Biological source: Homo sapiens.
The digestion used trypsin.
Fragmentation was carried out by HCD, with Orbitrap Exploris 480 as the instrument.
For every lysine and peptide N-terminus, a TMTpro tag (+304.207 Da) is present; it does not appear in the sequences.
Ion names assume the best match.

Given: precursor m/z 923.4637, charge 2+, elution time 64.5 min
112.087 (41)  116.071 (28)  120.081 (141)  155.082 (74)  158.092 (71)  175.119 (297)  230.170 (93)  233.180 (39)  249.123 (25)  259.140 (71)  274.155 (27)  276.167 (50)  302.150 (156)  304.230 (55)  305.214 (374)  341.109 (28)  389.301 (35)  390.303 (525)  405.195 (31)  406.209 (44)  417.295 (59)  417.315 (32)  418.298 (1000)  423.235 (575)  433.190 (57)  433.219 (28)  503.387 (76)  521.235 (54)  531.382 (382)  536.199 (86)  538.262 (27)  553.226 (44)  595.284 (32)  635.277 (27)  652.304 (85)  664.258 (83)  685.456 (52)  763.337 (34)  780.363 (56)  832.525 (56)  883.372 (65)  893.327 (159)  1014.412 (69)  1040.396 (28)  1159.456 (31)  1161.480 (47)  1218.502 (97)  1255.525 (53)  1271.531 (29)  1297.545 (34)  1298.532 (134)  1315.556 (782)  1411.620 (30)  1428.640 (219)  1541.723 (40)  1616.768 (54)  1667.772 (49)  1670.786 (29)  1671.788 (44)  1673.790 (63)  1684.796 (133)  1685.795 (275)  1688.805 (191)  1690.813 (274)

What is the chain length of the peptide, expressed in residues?
14 residues in total.

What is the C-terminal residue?
Residue: arginine (R).

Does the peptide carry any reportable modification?
No modification to report.

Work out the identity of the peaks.
175.119 -> y1+ +R, 276.167 -> y2+ +T, 423.235 -> y3+ +F, 538.262 -> y4+ +D, 595.284 -> y5+ +G, 652.304 -> y6+ +G, 780.363 -> y7+ +Q, 883.372 -> y8+ +C, 1014.412 -> y9+ +M, 1161.480 -> y10+ +F, 1218.502 -> y11+ +G, 1315.556 -> y12+ +P, 1428.640 -> y13+ +I, 418.298 -> b1+ +I, 531.382 -> b2+ +I, 685.456 -> b4+ +PG, 832.525 -> b5+ +F, 158.092 -> y1-NH3+, 259.140 -> y2-NH3+, 406.209 -> y3-NH3+, 521.235 -> y4-NH3+, 635.277 -> y6-NH3+, 763.337 -> y7-NH3+, 1297.545 -> y12-H2O+, 1298.532 -> y12-NH3+, 1411.620 -> y13-NH3+, 390.303 -> a1+, 503.387 -> a2+, 155.082 -> int PG, 249.123 -> int FT, 302.150 -> int PGF, 433.190 -> int PGFM, 536.199 -> int PGFMC, 664.258 -> int PGFMCQ, 112.087 -> imm. R-NH3, 120.081 -> imm. F, 305.214 -> whole tag

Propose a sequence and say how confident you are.
#1 IIPGFMCQGGDFTR: very strong

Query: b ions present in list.
b1, b2, b4 and b5.

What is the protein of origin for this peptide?
Peptidyl-prolyl cis-trans isomerase A-like 4F (PPIAL4F, P0DN26), residues 56 to 69; the same sequence is also encoded elsewhere (other genes: 5).

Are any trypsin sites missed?
Zero missed sites.

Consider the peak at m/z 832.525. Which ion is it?
m/z 832.525 is labelled b5+, which refers to the first 5 residues (IIPGF), charge 1+.